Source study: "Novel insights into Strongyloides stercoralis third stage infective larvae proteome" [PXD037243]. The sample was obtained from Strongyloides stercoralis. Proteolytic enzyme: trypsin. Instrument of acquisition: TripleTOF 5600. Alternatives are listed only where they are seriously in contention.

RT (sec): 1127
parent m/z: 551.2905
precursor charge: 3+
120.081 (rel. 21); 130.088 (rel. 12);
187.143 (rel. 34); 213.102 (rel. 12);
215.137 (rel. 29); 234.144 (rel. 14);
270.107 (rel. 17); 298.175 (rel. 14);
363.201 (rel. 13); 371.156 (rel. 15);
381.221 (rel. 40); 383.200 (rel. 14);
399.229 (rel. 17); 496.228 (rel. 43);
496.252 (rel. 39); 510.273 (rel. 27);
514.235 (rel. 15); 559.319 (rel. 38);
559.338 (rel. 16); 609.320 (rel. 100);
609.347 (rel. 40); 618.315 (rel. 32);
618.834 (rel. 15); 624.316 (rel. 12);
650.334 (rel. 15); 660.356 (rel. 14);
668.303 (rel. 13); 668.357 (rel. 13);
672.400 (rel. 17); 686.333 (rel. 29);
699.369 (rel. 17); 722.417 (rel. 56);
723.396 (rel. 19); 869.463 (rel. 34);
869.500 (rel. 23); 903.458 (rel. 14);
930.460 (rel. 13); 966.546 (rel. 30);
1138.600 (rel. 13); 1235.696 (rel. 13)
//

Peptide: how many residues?
Residues: 15.

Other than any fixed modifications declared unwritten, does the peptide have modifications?
None.

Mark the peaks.
234.144 = y2, 609.320 = y5, 722.417 = y6, 869.463 = y7, 966.546 = y8, 1138.600 = y10, 618.315 = y11++, 215.137 = b2, 686.333 = b7, 930.460 = b9, 130.088 = y1-NH3, 363.201 = y3-H2O, 298.175 = b3-H2O, 399.229 = b4-H2O, 187.143 = a2, 270.107 = int(PDG), 371.156 = int(TPDG), 120.081 = imm. F

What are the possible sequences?
TLTTPDGPFLLDFSK (confidence 0.99)

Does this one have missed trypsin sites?
It has none.

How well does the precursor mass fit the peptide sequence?
Theory gives m/z 551.2908; the error is then -0.5 ppm.